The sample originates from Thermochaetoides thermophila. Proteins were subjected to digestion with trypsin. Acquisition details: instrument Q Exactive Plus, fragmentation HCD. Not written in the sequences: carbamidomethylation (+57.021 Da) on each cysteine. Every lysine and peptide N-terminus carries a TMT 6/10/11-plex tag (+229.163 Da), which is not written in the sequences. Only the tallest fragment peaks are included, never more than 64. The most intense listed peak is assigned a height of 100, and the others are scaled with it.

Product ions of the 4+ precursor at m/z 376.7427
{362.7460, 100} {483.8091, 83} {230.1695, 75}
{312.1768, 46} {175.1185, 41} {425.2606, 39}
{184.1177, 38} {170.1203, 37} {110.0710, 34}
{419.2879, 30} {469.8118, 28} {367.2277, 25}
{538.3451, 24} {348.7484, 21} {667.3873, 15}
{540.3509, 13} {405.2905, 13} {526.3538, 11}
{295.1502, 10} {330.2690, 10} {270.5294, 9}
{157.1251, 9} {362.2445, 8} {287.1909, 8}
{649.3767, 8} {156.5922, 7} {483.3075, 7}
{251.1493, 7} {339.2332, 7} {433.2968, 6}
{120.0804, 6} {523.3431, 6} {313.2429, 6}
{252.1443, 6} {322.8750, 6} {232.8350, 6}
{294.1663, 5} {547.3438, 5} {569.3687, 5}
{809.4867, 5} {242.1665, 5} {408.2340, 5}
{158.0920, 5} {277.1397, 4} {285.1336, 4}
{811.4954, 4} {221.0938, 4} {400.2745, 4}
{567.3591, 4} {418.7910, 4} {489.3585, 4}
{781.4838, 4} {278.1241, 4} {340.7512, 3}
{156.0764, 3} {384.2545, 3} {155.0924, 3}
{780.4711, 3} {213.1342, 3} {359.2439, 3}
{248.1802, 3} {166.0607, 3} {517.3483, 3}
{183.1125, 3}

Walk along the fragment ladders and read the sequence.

From precursor m/z 376.7427 and charge 4+, the neutral mass comes to 1502.942 Da.

Take water plus a proton (19.018) as the start and read the y series from the C-terminus:
y1 175.1185: +156.1007 = R
y2 312.1768: +137.0583 = H
y3 425.2606: +113.0838 = L/I
y4 538.3451: +113.0845 = L/I
y5 667.3873: +129.0422 = E
y6 780.4711: +113.0838 = L/I
The last y ion falls 723.48 short of MH+, which corresponds to possibly H + K(+229.16), after taking off the terminal +229.16

These steps get as far as {723.48}LELLHR, leaving the gaps open. I and L are not distinguished.

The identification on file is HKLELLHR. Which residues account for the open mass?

The gap of 723.48 is [TMT6plex]-HK[TMT6plex], calculated 723.480.
Total: 1502.945 Da calculated, 1502.942 Da from the precursor.

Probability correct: 99%
Fragment ions: b(2)^2 (362.7460), b(4)^2 (483.8091), intact tag (230.1695), y(2) (312.1768), y(1) (175.1185), y(3) (425.2606), b(1)^2 (184.1177), immonium H (110.0710), b(3)^2 (419.2879), b(1) (367.2277), y(4) (538.3451), y(5) (667.3873), b(5)^2 (540.3509), y(2)-NH3 (295.1502), y(5)-H2O (649.3767), y(2)^2 (156.5922), internal-LH (251.1493), a(1) (339.2332), b(4)^3 (322.8750), y(2)-H2O (294.1663), y(7)^2 (569.3687), b(2)^3 (242.1665), y(3)-NH3 (408.2340), y(1)-NH3 (158.0920), y(6) (780.4711), y(3)^2 (213.1342)